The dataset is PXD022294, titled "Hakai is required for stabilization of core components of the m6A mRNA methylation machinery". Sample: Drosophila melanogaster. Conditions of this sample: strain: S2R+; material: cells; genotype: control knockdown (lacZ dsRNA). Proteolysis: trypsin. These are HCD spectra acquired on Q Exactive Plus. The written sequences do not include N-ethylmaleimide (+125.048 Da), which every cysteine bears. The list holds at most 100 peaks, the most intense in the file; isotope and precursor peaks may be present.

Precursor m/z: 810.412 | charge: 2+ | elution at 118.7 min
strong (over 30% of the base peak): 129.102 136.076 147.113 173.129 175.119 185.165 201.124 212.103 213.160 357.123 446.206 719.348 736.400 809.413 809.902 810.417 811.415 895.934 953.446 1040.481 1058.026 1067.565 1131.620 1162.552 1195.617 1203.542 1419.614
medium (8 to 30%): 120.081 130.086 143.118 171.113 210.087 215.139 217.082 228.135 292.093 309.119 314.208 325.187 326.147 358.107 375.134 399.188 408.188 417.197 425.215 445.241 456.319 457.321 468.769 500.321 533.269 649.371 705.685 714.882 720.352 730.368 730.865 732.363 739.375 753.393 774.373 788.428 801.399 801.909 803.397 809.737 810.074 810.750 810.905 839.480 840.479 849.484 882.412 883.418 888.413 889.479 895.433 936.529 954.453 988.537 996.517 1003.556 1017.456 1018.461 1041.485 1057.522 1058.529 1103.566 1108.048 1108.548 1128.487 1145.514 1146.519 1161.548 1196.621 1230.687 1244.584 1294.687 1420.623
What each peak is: y1 = 175.119 | y5 = 649.371 | y6 = 736.400 | y7 = 849.484 | y8 = 996.517 | y9 = 1067.565 | y10 = 1195.617 | y11 = 1294.687 | y13(2+) = 753.393 | b2 = 212.103 | b3 = 326.147 | b4 = 425.215 | y9-64 = 1003.556 | y10-64 = 1131.620 | y11-64 = 1230.687 | b3-17 = 309.119 | b4-17 = 408.188 | b9-18 = 953.446 | parent(2+) = 810.417 | internal-VQAM[Oxidation] = 446.206 | Y immonium = 136.076 | b9-18 M+1 = 954.453 | y10 M+1 = 1196.621
Putative peptide: NPNVQAM[Oxidation]ISPTYLR
Posterior probability: 99%
Molecular formula: C70H114N20O22S
Explained intensity: 27%
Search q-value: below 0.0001
Source protein: LD07342p (mip130, Q9W542)
Taxon: Drosophila melanogaster
Residues whose order the peaks leave open: P10-L13
Apparently also in the isolation window: VLTPNILENDNTDVTSSNPQKK, charge 3, m/z 809.75; its peaks: y1 = 147.113 | b2 = 213.160 | b3 = 314.208 | y4 = 500.321 | y7 = 788.428 | y8 = 889.479 | y9 = 988.537 | y10 = 1103.566